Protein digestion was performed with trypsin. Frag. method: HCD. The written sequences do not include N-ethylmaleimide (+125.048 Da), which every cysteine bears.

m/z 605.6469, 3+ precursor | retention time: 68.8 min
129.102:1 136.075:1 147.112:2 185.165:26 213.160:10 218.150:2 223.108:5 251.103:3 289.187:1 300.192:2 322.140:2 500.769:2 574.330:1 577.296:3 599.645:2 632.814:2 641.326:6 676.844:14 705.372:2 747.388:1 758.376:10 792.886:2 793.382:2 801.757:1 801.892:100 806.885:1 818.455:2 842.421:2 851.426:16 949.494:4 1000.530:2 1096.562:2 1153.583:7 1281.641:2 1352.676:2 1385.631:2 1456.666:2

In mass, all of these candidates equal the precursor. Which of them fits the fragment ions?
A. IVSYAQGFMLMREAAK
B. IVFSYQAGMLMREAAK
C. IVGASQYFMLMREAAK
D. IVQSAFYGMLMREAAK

Select A (IVSYAQGFMLMREAAK).

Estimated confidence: confident
Peak labels:
ion	m/z
y14^2	801.89
a2	185.17
y15^2	851.43
y12^2	676.84
y13^2	758.38
b2	213.16
y10	1153.58
y11^2	641.33
int SY-CO	223.11
y8	949.49
y10^2	577.30
int SY	251.10
p-H2O^3	599.65
y11	1281.64
y14-NH3^2	793.38
y11-NH3^2	632.81
y7	818.46
y9	1096.56
y6	705.37
y14-H2O^2	792.89
y1	147.11
y15-H2O^2	842.42
int SYA	322.14
y12	1352.68
y2	218.15
b3	300.19
immonium Y	136.08
y5	574.33
y1-H2O	129.10
y3	289.19